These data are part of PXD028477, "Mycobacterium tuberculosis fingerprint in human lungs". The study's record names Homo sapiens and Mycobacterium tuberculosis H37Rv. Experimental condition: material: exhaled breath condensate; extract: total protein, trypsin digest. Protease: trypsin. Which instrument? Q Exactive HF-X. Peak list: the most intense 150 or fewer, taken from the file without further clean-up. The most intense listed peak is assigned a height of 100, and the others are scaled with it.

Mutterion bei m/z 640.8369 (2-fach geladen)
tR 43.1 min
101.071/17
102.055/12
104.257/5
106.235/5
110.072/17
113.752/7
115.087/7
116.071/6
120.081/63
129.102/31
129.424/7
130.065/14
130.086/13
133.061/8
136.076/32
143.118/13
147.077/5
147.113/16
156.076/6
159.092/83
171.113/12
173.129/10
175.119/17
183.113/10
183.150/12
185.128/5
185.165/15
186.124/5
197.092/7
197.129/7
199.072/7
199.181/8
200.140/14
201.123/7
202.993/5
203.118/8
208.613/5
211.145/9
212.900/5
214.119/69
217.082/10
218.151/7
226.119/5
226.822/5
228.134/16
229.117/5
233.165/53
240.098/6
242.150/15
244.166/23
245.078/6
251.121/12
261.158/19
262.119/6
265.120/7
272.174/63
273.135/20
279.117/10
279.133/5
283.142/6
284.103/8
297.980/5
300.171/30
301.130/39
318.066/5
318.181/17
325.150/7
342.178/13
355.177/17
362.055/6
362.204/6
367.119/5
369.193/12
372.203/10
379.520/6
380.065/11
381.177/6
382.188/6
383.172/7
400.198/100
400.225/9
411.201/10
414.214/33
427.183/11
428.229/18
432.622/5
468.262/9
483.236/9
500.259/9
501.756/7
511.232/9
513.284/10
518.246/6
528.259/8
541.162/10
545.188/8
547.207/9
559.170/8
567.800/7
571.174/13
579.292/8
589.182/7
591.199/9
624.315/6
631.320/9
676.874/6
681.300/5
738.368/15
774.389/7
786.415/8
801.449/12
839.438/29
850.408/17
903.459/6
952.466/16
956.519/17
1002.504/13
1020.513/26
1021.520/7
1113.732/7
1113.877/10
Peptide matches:
1) FLGINNM(+15.99)LTNK	very strong
Mods: oxidation on M7
Calculated monoisotopic mass: 1279.6595 Da
Error: -0.2 ppm
Explained intensity: 21%
Organism: Mycobacterium tuberculosis
Measured neutral mass: 1279.659 Da
Residues the ladder does not order: F1-L2, N5-L8
Peak assignments:
120.081	immonium F
129.102	y1-H2O
130.086	y1-NH3
147.113	y1
233.165	a2
261.158	b2
300.171	b3-H2O
318.181	b3
362.204	y3
501.756	y9-H2O 2+
786.415	y7-CH4SO
850.408	y7
956.519	y9-CH4SO
1002.504	b9-H2O
1020.513	b9
1021.520	b9 13C